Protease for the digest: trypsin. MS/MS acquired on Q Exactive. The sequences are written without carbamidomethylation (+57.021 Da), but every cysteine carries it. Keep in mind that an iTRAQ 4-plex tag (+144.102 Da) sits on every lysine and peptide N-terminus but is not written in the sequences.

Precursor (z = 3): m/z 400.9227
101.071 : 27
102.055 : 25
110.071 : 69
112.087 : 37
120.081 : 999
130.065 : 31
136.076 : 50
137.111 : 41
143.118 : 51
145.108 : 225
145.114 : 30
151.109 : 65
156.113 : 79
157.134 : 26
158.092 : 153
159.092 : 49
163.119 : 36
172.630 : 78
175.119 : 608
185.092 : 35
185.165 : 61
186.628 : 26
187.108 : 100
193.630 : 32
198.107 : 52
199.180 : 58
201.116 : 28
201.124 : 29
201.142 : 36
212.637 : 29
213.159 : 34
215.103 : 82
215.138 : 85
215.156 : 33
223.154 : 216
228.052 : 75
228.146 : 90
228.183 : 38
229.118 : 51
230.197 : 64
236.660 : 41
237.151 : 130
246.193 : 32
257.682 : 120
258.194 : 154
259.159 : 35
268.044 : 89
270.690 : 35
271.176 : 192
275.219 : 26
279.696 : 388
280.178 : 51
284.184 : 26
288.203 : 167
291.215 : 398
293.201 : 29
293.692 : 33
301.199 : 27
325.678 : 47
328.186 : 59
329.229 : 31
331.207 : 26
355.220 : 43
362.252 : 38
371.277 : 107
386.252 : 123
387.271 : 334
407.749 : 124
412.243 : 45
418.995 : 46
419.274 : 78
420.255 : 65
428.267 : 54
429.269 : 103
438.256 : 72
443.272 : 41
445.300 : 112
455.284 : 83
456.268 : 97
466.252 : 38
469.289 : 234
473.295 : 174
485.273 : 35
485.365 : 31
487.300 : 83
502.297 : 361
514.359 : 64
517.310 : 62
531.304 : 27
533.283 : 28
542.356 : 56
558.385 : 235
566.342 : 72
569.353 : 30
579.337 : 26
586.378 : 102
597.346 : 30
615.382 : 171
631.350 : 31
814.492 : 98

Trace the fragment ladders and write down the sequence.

The 3+ precursor ion, m/z 400.9227, has neutral mass 1199.746 Da.

y series, reading in from the C-terminus, initial value water plus a proton (19.018):
y1 175.119: +156.101 = R
y2 288.203: +113.084 = L/I
y3 387.271: +99.068 = V
y4 502.297: +115.026 = D
y5 615.382: +113.085 = L/I
Remaining mass between the last y ion and MH+: 585.37 = an unread stretch

b series, N-terminal end first, starting from the mass of a proton (1.007):
b(n) 473.295: +472.288 = an unread stretch
b(n) 586.378: +113.083 = L/I
b(n) 814.492: +228.114 = maybe D + L/I, or E + V; order not shown
Last b ion to MH+ minus water: 368.25 = an unread stretch

These steps get as far as <472.288>LLDVLR, leaving the gaps open. L = Leu or Ile.

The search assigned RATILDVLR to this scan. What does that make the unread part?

472.288 Da is (itraq4)-RAT, whose residues add up to 472.288.
Calculated mass 1199.747 Da; observed 1199.746 Da.

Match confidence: 99%
Interpreted peaks: 112.087: Imm-R-NH3 | 145.108: intact tag | 151.109: b1^2 | 158.092: y1-NH3 | 175.119: y1 | 186.628: b2^2 | 228.146: b3-H2O^2 | 237.151: b3^2 | 271.176: y2-NH3 | 288.203: y2 | 293.692: b4^2 | 328.186: LDV internal | 355.220: b2-NH3 | 387.271: y3 | 407.749: b6^2 | 445.300: a3 | 455.284: b3-H2O | 456.268: b3-NH3 | 473.295: b3 | 485.273: y4-NH3 | 502.297: y4 | 558.385: a4 | 569.353: b4-NH3 | 586.378: b4 | 615.382: y5 | 814.492: b6